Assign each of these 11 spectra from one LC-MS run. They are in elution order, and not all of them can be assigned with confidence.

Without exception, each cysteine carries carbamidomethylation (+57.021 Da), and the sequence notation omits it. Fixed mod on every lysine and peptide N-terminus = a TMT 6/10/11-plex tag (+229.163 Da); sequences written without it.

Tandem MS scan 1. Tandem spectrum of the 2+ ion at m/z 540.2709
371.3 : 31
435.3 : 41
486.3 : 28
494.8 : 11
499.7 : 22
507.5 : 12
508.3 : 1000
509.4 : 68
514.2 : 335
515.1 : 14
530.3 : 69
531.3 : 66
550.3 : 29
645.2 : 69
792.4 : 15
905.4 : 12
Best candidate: NADDM[Oxidation]LR - 0.90
Annotated peaks: 435.3 y3 | 530.3 b3 | 550.3 y4 | 645.2 b4 | 792.4 b5 | 905.4 b6

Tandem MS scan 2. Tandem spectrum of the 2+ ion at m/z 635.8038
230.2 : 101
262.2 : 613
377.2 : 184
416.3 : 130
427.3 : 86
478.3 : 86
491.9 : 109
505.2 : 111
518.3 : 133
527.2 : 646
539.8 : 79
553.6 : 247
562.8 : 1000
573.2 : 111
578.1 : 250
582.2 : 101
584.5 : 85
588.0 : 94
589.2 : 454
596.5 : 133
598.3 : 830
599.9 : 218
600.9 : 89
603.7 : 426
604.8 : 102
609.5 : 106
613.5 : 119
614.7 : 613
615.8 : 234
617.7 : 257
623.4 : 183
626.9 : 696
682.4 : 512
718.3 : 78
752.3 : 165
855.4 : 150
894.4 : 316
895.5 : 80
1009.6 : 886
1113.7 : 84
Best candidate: WHEPDDSR - 0.99
Annotated peaks: 262.2 y2 | 377.2 y3 | 416.3 b1 | 539.8 b7-H2O++ | 589.2 y5 | 626.9 p-H2O++ | 682.4 b3 | 718.3 y6 | 855.4 y7 | 894.4 b5 | 895.5 b5 isotope | 1009.6 b6

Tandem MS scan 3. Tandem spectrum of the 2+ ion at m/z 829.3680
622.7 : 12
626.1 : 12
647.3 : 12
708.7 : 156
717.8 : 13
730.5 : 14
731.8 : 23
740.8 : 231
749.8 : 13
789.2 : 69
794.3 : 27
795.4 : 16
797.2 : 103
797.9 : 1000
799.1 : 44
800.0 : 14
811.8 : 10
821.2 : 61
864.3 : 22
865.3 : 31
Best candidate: RFNM[Oxidation]PGSSQGGDC - 0.90
Annotated peaks: 740.8 b12++ | 794.3 b4 | 795.4 b4 isotope | 864.3 y9

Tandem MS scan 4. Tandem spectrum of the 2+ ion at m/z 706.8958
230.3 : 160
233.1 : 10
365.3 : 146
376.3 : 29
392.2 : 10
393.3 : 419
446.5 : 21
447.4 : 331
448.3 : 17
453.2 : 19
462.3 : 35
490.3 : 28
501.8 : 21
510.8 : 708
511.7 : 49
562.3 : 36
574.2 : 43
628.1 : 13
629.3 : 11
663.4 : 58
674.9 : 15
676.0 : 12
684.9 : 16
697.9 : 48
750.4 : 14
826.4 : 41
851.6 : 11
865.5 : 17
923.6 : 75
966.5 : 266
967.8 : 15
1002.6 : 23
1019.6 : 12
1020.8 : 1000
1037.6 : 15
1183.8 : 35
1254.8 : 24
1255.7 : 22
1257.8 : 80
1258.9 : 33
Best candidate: YPPYTDAK - 0.99
Annotated peaks: 365.3 a1 | 376.3 y1 | 393.3 b1 | 447.4 y2 | 448.3 y2 isotope | 490.3 b2 | 501.8 y7-H2O++ | 510.8 y7++ | 562.3 y3 | 663.4 y4 | 697.9 p-H2O++ | 750.4 b4 | 826.4 y5 | 923.6 y6 | 966.5 b6 | 1002.6 y7-H2O | 1020.8 y7 | 1037.6 b7

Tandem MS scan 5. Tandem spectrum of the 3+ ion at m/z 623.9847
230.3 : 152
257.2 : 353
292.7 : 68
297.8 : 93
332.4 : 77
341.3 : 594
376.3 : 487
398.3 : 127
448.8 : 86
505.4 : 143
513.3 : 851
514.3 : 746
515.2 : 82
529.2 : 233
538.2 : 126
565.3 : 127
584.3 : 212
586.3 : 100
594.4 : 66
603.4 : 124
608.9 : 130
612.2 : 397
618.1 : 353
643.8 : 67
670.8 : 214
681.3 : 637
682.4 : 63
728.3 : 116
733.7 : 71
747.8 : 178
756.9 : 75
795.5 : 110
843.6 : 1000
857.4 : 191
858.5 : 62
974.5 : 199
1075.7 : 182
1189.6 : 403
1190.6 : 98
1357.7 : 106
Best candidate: GMFYDMTNPAHK - 0.99
Annotated peaks: 257.2 y2++ | 292.7 y3++ | 341.3 y4++ | 376.3 y1 | 398.3 y5++ | 448.8 y6++ | 505.4 y7-H2O++ | 513.3 y2 | 529.2 b7-H2O++ | 538.2 b7++ | 565.3 b3 | 584.3 y3 | 586.3 b8-H2O++ | 618.1 p-H2O+++ | 643.8 b9++ | 681.3 y4 | 682.4 y4 isotope | 728.3 b4 | 747.8 b11++ | 795.5 y5 | 843.6 b5 | 974.5 b6 | 1075.7 b7 | 1189.6 b8 | 1190.6 b8 isotope | 1357.7 b10

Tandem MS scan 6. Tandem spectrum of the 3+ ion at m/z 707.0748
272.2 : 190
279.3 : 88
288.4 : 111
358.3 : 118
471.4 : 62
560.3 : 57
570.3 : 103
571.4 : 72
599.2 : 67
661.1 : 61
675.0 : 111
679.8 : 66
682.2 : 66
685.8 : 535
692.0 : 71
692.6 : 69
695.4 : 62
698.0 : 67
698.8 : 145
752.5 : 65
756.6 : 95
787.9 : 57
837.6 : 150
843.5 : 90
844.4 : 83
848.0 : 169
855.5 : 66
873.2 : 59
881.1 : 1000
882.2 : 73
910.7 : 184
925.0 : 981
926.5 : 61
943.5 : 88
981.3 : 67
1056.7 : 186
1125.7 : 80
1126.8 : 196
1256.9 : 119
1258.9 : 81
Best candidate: AASTPVVLPTALPDREPR - 0.90
Annotated peaks: 272.2 y2 | 279.3 y4++ | 560.3 b4 | 752.5 y6-NH3 | 756.6 b6 | 837.6 b7-H2O | 855.5 b7 | 925.0 b16++

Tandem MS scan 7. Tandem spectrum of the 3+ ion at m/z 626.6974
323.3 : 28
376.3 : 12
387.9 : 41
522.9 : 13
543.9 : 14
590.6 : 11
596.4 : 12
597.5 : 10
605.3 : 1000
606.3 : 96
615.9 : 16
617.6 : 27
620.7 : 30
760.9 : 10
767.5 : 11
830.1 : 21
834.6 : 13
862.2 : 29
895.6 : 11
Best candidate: DIIGM[Oxidation]TLDEIRK - 0.90
Annotated peaks: 323.3 y3++ | 387.9 y4++ | 620.7 p-H2O+++

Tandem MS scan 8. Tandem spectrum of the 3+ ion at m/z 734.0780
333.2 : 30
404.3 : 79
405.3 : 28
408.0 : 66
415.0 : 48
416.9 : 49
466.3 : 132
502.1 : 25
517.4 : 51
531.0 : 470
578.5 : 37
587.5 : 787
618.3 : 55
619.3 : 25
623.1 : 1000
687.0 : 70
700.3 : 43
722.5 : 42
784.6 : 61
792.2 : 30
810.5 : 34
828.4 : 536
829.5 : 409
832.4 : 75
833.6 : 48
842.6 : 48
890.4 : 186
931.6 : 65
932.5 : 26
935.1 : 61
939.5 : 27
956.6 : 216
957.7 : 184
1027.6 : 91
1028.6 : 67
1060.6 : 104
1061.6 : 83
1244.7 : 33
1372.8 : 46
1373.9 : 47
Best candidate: SNASGSVVELAQPLTIAGTR - 0.99
Annotated peaks: 333.2 y3 | 404.3 y4 | 405.3 y4 isotope | 415.0 y8++ | 466.3 b8++ | 517.4 y5 | 531.0 b9++ | 578.5 b10-H2O++ | 587.5 b10++ | 618.3 y6 | 619.3 y6 isotope | 623.1 b11++ | 687.0 b12++ | 792.2 b14++ | 810.5 y8-H2O | 828.4 y8 | 832.4 b7 | 842.6 b15++ | 890.4 b16-H2O++ | 931.6 b8 | 932.5 b8 isotope | 939.5 y9-NH3 | 956.6 y9 | 1027.6 y10 | 1028.6 y10 isotope | 1060.6 b9 | 1061.6 b9 isotope | 1244.7 b11 | 1372.8 b12 | 1373.9 b12 isotope

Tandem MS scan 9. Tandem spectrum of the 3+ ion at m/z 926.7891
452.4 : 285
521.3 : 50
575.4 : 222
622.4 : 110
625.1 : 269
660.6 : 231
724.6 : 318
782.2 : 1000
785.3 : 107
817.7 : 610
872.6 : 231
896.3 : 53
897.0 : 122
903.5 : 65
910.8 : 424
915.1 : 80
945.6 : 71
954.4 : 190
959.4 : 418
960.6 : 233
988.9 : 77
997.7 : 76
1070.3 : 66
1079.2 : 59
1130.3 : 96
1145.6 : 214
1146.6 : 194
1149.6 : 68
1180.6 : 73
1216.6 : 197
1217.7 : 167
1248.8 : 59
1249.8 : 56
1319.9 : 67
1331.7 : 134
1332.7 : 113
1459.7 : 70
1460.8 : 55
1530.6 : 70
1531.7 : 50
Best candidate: RPGFTDVFVAQDAWSSYTTMNR - 0.99
Annotated peaks: 452.4 b6++ | 521.3 y4 | 575.4 b8++ | 622.4 y5 | 625.1 b9++ | 660.6 b10++ | 724.6 b11++ | 782.2 b12++ | 785.3 y6 | 817.7 b13++ | 872.6 y7 | 903.5 b6 | 910.8 b14++ | 954.4 b15++ | 959.4 y8 | 960.6 y8 isotope | 997.7 b16++ | 1070.3 b17-H2O++ | 1079.2 b17++ | 1145.6 y9 | 1146.6 y9 isotope | 1149.6 b8 | 1216.6 y10 | 1217.7 y10 isotope | 1248.8 b9 | 1249.8 b9 isotope | 1319.9 b10 | 1331.7 y11 | 1332.7 y11 isotope | 1459.7 y12 | 1460.8 y12 isotope | 1530.6 y13 | 1531.7 y13 isotope

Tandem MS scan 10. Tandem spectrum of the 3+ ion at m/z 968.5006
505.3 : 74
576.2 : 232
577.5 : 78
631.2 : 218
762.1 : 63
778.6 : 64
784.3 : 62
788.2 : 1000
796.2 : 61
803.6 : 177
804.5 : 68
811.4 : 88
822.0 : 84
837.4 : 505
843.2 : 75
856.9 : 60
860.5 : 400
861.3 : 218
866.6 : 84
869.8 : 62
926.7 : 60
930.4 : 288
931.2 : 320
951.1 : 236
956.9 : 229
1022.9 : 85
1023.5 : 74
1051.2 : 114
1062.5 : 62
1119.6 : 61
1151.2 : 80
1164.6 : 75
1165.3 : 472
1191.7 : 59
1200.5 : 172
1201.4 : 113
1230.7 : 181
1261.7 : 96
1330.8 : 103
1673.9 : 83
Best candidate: FLGSANNDLVDQAVWAIGNIAGDSAR - 0.60
Annotated peaks: 505.3 y5 | 576.2 y6 | 788.2 b13++ | 803.6 y8 | 804.5 y8 isotope | 837.4 b14++ | 860.5 y9 | 861.3 y9 isotope | 930.4 b15++ | 956.9 b16-H2O++ | 1022.9 b17++ | 1051.2 b18++ | 1164.6 b20++ | 1200.5 b21++ | 1230.7 y12 | 1673.9 b14

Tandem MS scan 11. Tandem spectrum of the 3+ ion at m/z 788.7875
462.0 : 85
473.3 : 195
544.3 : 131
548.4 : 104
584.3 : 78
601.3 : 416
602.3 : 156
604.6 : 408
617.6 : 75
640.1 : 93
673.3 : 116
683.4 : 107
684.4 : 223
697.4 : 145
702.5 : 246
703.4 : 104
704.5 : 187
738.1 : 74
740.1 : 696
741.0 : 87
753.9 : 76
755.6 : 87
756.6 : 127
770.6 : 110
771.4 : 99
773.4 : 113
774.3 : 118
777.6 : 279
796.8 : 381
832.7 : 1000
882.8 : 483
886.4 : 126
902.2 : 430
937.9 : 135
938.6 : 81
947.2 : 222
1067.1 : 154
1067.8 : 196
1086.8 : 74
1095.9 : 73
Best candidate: VAALGPALDGLAEALATGAQLGR - 0.90
Annotated peaks: 473.3 y4 | 544.3 y5 | 601.3 y6 | 602.3 y6 isotope | 604.6 b11++ | 640.1 b12++ | 684.4 y7-H2O | 702.5 y7 | 703.4 y7 isotope | 704.5 b13++ | 740.1 b14++ | 773.4 y8 | 796.8 b15++ | 882.8 b17++ | 886.4 y9 | 902.2 b18-H2O++ | 1067.1 b21++ | 1086.8 b22-H2O++ | 1095.9 b22++

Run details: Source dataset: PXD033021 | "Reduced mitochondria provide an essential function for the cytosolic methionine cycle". Sample from Paratrimastix pyriformis. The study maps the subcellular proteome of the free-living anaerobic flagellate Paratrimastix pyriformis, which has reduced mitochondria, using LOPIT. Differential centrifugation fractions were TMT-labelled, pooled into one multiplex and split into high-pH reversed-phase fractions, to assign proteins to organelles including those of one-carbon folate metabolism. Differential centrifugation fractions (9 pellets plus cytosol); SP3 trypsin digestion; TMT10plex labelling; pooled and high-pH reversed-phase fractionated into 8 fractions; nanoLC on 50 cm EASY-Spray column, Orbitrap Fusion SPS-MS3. Conditions of this sample: material: cells; tmt channels: differential centrifugation subcellular fractions (LOPIT). Digested with trypsin. Spectra were acquired by CID fragmentation; the instrument was Orbitrap Fusion. The fragment scans are low resolution (about ±0.5 m/z).